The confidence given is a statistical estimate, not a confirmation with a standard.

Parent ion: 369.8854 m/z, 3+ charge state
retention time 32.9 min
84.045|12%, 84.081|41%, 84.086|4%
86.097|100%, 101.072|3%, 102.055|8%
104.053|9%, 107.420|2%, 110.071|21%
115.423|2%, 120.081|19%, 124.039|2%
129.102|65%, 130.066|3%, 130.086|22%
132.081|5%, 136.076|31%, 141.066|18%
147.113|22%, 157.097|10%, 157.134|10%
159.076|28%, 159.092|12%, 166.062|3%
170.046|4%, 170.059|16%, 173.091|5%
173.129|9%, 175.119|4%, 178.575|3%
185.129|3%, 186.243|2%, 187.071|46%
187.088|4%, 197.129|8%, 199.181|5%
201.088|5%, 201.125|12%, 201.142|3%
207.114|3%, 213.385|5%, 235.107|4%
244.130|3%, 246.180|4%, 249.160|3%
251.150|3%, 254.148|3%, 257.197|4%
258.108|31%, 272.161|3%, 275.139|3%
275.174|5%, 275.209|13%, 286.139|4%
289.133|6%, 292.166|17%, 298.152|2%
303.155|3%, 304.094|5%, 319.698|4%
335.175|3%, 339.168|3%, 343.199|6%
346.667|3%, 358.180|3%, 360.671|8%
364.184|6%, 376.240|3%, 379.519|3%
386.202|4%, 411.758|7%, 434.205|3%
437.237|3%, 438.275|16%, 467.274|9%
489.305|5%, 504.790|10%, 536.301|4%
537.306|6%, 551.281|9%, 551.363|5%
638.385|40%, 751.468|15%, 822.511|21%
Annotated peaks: y1+ +K 147.113; y2+ +K 275.209; y3+ +Y 438.275; y4+ +L 551.363; y5+ +S 638.385; y5++ 319.698; y6+ +L 751.468; y6++ 376.240; y7+ +A 822.511; y7++ 411.758; y9++ +GE 504.790; b2+ +VG 157.097; b3+ +E 286.139; y1-NH3+ 130.086; y2-H2O+ 257.197; y8-H2O++ 467.274; b4-H2O+ 339.168; a2+ 129.102; internal-AL-CO 157.134; internal-GE-CO 159.076; internal-EA-CO 173.091; internal-LS-CO 173.129; internal-AL 185.129; internal-GE 187.071; internal-EA 201.088; internal-LS 201.125; internal-ALS-H2O 254.148; internal-GEA 258.108; internal-ALS 272.161; internal-YK 292.166; internal-SLY 364.184; Imm-E-H2O 84.045; Imm-K-NH3 84.081; Imm-L/I 86.097; Imm-E 102.055; Imm-Y 136.076
Putative IDs:
#1 VGEALSLYKK	secure, 99%
Modified residues: none
Molecular formula: C51H86N12O15
Intensity explained: 71%
Cleavages seen: 9 of 9
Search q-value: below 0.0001
Residues the ladder does not order: none

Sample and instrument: Biological source: Maribacter sp. MAR_2009_72. Sample details: strain: MAR_2009_72 (DSM 29384); material: cells; medium: HaHa_100V with 0.3 g/L casamino acids; treatment: galactose; dose: 2 g/L; time: harvest at OD600 0.25. Proteolysis: trypsin. Instrument = Q Exactive HF; fragmentation = HCD.